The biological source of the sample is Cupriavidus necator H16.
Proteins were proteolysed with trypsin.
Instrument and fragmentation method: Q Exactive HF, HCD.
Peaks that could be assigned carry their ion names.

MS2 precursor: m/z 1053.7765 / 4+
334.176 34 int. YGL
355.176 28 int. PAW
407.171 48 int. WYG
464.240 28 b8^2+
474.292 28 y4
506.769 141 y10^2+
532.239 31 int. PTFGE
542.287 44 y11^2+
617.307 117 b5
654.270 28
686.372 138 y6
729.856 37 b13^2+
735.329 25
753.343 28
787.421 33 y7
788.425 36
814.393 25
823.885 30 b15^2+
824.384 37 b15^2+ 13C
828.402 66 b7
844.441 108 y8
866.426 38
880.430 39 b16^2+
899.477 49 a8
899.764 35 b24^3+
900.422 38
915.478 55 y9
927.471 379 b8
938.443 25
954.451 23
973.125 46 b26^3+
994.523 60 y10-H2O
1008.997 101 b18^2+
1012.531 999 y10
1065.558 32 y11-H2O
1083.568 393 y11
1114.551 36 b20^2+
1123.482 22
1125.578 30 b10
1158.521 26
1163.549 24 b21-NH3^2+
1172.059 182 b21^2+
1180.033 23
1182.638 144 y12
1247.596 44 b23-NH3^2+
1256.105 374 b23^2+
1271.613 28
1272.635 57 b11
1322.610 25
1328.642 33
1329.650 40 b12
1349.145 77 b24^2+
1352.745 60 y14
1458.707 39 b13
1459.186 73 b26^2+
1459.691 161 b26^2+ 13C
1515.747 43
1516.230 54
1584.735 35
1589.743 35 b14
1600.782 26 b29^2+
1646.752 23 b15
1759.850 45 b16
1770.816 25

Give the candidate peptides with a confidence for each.
RLESMPNVPTFGEMGLKEPNDPAWYGLVAPAGTPDDVIK
Confidence in the match: confident, 99%
Close rivals: none in contention

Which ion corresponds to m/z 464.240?
The ion observed at m/z 464.240 is b8^2+. It represents the first 8 residues (RLESMPNV), charge 2+.